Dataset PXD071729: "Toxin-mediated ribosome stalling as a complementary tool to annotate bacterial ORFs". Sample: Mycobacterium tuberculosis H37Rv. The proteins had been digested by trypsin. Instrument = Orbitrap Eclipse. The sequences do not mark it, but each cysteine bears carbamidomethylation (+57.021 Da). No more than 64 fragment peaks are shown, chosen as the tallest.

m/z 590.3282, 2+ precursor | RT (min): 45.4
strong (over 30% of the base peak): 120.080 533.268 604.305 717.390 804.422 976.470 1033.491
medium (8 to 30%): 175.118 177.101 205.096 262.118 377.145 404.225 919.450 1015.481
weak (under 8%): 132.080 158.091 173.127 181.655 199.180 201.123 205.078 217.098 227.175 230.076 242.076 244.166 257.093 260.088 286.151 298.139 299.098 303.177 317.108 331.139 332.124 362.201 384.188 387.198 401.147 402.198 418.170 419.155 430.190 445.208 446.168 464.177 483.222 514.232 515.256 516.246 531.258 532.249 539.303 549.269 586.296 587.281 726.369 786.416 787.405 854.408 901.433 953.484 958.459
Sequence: LLVEADHGAVR
P(correct): 90%
Other contenders: none close
Mods: none; Chemical formula: C51H86N16O16; Calculated mass: 1178.6408 Da; Error: +0.9 ppm; Share of listed intensity explained: 5%; Protein match: Multifunctional non-homologous end joining DNA repair protein LigD (ligD, P9WNV3); Residues: 487-497; Residues whose order the peaks leave open: E4-D6, H7-V10
Fragment matches: 158.09 is y1-NH3 | 175.12 is y1 | 199.18 is a2 | 227.18 is b2 | 539.30 is y5 | 854.41 is y8 | 953.48 is y9
Looks chimeric with: FGGDSLAETQR (2+), giving 205.10 is b2 | 262.12 is b3 | 303.18 is y2 | 377.15 is b4 | 404.23 is y3 | 464.18 is b5 | 533.27 is y4 | 604.31 is y5 | 717.39 is y6 | 804.42 is y7 | 919.45 is y8 | 976.47 is y9 | 1033.49 is y10